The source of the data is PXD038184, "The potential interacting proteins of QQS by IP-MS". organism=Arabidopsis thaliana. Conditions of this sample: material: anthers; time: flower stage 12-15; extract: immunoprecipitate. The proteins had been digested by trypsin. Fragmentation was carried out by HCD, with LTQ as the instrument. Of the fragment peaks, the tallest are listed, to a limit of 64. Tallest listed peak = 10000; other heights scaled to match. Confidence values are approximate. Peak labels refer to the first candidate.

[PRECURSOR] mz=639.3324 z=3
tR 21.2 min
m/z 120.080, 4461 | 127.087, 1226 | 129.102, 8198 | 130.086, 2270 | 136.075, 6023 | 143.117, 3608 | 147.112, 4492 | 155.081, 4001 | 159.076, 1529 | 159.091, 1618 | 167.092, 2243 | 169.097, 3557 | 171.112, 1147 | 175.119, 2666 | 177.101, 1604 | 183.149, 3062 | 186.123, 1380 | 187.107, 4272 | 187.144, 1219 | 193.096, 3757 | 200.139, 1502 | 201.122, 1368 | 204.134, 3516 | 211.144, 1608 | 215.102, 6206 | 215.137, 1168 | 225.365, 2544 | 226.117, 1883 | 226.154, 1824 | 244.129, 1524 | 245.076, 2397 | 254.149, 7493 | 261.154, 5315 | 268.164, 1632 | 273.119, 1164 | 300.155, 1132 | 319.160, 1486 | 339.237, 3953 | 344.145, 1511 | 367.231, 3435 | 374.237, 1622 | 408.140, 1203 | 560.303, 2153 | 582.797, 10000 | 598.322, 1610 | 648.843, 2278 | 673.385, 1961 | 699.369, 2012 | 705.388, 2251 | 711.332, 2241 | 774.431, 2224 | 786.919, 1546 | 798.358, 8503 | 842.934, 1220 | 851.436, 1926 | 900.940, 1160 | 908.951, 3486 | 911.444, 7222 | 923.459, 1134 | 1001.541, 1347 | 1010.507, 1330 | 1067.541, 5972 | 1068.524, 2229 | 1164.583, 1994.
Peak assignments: y1 = 147.112, y2 = 261.154, y3 = 374.237, y5 = 560.303, y6 = 673.385, y7 = 774.431, y10^2+ = 598.322, y11^2+ = 648.843, y12^2+ = 705.388, y13^2+ = 786.919, y14^2+ = 851.436, y15^2+ = 908.951, b2 = 215.102, b3 = 344.145, y1-H2O = 129.102, y1-NH3 = 130.086, y2-NH3 = 244.129, y14-NH3^2+ = 842.934, a2 = 187.107, internal LGE = 300.155, internal DEY = 408.140, immonium Y = 136.075
Peptide candidates:
#1 VDEYITH[+57.0215]NLTLGEINK (75%)
Neutral mass: 1914.975 Da